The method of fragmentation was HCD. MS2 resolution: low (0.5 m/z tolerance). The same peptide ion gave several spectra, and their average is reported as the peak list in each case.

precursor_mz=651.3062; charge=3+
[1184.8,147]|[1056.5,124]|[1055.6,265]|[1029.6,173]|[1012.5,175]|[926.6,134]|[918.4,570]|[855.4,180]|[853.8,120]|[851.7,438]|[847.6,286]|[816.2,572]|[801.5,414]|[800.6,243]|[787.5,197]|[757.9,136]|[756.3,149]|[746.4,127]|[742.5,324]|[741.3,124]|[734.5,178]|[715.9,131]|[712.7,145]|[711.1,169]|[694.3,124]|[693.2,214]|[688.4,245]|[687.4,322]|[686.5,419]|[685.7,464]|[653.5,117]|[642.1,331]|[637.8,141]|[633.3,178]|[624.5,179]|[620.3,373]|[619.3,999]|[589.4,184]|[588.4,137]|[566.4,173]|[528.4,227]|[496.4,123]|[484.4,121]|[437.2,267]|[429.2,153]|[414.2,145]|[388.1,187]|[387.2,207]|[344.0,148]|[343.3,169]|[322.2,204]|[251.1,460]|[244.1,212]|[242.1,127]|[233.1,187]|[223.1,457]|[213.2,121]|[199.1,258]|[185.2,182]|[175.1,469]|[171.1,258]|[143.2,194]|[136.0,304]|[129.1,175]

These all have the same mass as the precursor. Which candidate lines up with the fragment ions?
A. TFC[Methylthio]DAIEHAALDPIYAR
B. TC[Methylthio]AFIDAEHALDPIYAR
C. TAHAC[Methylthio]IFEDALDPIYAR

Choose B, TC[Methylthio]AFIDAEHALDPIYAR. Series b and y, matched ions: 7 for A, 16 for B and 8 for C.

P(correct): 99%
Labelled peaks:
| m/z | ion |
|---|---|
| 136.0 | Imm-Y |
| 175.1 | y1 |
| 223.1 | a2 |
| 233.1 | b2-H2O |
| 251.1 | b2 |
| 322.2 | b3 |
| 528.4 | y9++ |
| 619.3 | y5 |
| 620.3 | y5 13C |
| 685.7 | y12++ |
| 715.9 | b13++ |
| 742.5 | y13++ |
| 816.2 | y14++ |
| 847.6 | y7 |
| 851.7 | y15++ |
| 853.8 | b15++ |
| 918.4 | y8 |
| 1055.6 | y9 |
| 1056.5 | y9 13C |